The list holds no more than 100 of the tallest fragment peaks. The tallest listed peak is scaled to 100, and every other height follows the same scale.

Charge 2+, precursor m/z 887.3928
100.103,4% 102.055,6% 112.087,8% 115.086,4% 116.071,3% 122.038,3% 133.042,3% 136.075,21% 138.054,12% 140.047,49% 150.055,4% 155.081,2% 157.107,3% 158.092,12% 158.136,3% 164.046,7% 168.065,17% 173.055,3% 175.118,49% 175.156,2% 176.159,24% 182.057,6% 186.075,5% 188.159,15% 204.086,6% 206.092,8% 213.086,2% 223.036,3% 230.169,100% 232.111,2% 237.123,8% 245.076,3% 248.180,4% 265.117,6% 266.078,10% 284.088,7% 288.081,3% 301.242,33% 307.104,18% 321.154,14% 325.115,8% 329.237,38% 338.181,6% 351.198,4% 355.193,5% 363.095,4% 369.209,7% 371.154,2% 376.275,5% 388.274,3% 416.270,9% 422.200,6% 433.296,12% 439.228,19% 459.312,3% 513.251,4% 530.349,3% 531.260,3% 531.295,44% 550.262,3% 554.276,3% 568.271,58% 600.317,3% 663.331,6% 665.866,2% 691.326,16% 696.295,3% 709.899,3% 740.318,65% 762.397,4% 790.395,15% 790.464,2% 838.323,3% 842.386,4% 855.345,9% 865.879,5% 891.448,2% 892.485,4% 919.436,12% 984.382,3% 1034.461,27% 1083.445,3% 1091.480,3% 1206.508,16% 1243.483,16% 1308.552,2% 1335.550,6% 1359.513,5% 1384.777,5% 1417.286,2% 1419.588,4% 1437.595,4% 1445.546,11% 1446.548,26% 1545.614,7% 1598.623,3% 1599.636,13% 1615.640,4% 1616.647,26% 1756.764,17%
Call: (+229.16)-VSDC(+57.02)VEDGDETYR
Probability correct: 99%
Alternatives: -
PTMs: a TMT 6/10/11-plex tag on the N-terminus and carbamidomethylation on C4
Calculated monoisotopic mass: 1772.7726 Da
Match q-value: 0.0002
Taxon: Nematostella vectensis
Observed mass: 1772.771 Da
Order not shown by the fragments: none
Matched peaks: imm E 102.055; imm R-NH3 112.087; imm C(cam) 133.042; imm Y 136.075; y1-H2O 157.107; y1-NH3 158.092; internal DG 173.055; y1 175.118; intact tag 230.169; internal TY-CO 237.123; internal ED 245.076; internal TY 265.117; internal DGD 288.081; a1 301.242; y2-NH3 321.154; b1 329.237; y2 338.181; internal SDC(+57.02) 363.095; a2 388.274; b2 416.270; y3-NH3 422.200; y3 439.228; b3 531.295; y4-H2O 550.262; y4 568.271; a4 663.331; b4 691.326; y6 740.318; a5 762.397; b5 790.395; y7-NH3 838.323; y7 855.345; b6 919.436; y8 984.382; b7 1034.461; y9 1083.445; b8 1091.480; b9 1206.508; y10 1243.483; b10 1335.550; y12 1445.546

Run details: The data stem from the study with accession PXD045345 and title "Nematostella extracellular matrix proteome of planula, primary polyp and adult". Sample species: Nematostella vectensis. Sample conditions: material: decellularized mesoglea (extracellular matrix). Protein digestion was performed with trypsin. The instrument used was Q Exactive.